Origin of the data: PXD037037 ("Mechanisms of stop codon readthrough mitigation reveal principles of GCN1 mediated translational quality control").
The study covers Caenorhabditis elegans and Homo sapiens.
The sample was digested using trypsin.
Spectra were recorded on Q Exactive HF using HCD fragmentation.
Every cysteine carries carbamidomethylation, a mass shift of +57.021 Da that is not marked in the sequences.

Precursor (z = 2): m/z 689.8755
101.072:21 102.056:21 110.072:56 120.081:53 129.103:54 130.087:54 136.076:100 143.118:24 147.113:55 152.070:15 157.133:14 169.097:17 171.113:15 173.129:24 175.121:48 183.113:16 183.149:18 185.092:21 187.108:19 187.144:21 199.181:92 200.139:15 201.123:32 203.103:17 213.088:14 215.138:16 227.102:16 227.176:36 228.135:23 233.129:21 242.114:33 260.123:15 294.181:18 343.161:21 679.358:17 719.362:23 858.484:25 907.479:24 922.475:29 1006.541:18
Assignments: imm E 102.056; imm H 110.072; imm F 120.081; y1-H2O 129.103; y1-NH3 130.087; y1 147.113; b2-H2O 185.092; b2 203.103; b3-H2O 242.114; b3 260.123; y2 294.181; y5 679.358; y7 907.479; y8 1006.541
Best candidate: TTGIVEVHFTFK, high, 99%
Chemical formula: C65H99N15O18 | Calculated mass: 1377.7293 Da | Bonds covered: 7 of 11 | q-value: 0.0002 | Taxon: Caenorhabditis elegans | Order not fixed by the main ion series: E6-V7, H8-T10